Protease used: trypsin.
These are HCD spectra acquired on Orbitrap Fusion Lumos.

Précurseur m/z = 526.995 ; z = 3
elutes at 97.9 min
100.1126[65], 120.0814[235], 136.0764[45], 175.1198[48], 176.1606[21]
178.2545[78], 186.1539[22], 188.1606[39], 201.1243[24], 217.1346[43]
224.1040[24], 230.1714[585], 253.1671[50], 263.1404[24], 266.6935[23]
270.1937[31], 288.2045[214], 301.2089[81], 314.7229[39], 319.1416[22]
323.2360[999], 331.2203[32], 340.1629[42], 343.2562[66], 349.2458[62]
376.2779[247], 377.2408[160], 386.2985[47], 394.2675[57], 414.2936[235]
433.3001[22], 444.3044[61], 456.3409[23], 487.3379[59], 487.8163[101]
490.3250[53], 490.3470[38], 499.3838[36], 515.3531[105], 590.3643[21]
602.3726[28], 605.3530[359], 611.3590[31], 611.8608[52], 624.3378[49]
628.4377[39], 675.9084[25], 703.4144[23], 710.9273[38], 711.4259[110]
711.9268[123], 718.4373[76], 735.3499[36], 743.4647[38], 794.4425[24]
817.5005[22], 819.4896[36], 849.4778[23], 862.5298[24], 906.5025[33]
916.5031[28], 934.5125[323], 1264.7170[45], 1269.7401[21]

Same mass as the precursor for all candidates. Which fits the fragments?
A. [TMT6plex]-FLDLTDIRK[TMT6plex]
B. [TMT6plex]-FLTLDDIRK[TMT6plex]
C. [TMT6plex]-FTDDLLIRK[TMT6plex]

A, that is, [TMT6plex]-FLDLTDIRK[TMT6plex]. b and y ions that find a matching peak: 10 for A, 7 for B and 5 for C.

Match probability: 99%
Peak labels:
376.2779  y1
266.6935  y2 2+
323.2360  y3 2+
487.8163  y6 2+
377.2408  b1
490.3250  b2
605.3530  b3
718.4373  b4
819.4896  b5
934.5125  b6
515.3531  y2-NH3
628.4377  y3-NH3
314.7229  y3-NH3 2+
743.4647  y4-NH3
916.5031  b6-H2O
349.2458  a1
270.1937  int IR
120.0814  Imm-F
230.1714  tag ion